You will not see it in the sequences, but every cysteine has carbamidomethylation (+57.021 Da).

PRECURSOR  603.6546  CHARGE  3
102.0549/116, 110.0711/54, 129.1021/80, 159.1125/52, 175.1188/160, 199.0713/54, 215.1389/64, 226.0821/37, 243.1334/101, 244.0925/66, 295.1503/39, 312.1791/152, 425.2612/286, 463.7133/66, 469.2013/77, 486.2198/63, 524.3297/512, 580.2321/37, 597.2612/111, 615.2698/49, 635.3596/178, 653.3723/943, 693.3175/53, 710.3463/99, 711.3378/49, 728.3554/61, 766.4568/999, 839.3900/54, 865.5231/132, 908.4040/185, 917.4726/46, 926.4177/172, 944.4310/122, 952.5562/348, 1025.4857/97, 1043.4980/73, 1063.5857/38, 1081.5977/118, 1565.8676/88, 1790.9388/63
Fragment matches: y1 +R 175.1188; y2 +H 312.1791; y3 +L 425.2612; y4 +V 524.3297; y5 +E 653.3723; y6 +L 766.4568; y7 +V 865.5231; y8 +S 952.5562; y9 +E 1081.5977; y13 1565.8676; b2 +EN 244.0925; b5 +KDQ 615.2698; b6 +L 728.3554; b8 +ES 944.4310; b9 +V 1043.4980; y2-NH3 295.1503; y5-H2O 635.3596; y9-H2O 1063.5857; b2-H2O 226.0821; b4-H2O 469.2013; b5-H2O 597.2612; b6-H2O 710.3463; b7-H2O 839.3900; b8-H2O 926.4177; b8-H2O++ 463.7133; b9-H2O 1025.4857; a1 102.0549; int LE-CO 215.1389; int LE 243.1334; int DQLE 486.2198; immonium H 110.0711
What it could be:
1. ENKDQLESVLEVLHR (99%)
Formula: C77H129N23O27
Calculated monoisotopic mass: 1807.9428 Da
Precursor mass error: -0.5 ppm
Intensity explained: 90%
Cleavages seen: 11 of 14
Neutral mass: 1807.942 Da
Residues the ladder does not order: E1-N2, K3-Q5

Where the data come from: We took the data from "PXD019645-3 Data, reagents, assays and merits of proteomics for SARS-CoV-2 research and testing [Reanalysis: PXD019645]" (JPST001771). Proteins were digested with trypsin. The instrument used was Orbitrap Fusion Lumos.